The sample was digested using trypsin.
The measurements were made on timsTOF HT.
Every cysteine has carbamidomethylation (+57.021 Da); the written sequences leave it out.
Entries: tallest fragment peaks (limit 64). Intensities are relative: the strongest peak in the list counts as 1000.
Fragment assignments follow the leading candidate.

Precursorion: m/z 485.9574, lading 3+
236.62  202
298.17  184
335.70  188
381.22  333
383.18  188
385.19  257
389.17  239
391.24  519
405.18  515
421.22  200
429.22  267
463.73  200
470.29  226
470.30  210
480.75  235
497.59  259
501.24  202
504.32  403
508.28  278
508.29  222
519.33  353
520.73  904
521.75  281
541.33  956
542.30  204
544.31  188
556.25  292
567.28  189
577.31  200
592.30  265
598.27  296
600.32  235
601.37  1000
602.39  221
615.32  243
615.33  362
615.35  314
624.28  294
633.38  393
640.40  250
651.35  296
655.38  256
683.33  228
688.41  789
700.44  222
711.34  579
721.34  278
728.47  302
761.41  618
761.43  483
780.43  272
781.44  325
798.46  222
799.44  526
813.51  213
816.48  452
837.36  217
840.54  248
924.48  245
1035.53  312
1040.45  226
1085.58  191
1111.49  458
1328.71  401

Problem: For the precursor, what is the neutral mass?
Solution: Result 1454.850 Da; calc: (m/z − 1.00728) × 3.

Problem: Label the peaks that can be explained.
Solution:
  391.24 y3 +MLK
  504.32 y4 +L
  601.37 y5 +P
  688.41 y6 +S
  816.48 y7 +Q
  615.35 y11(2+)
  470.30 b4
  541.33 b5 +A
  640.40 b6 +V
  655.38 b12(2+)
  335.70 y6-H2O(2+)
  798.46 y7-H2O
  799.44 y7-NH3
  542.30 y10-H2O(2+)
  429.22 int. SPLM

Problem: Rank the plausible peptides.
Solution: LIKDAVQSPLMLK - confident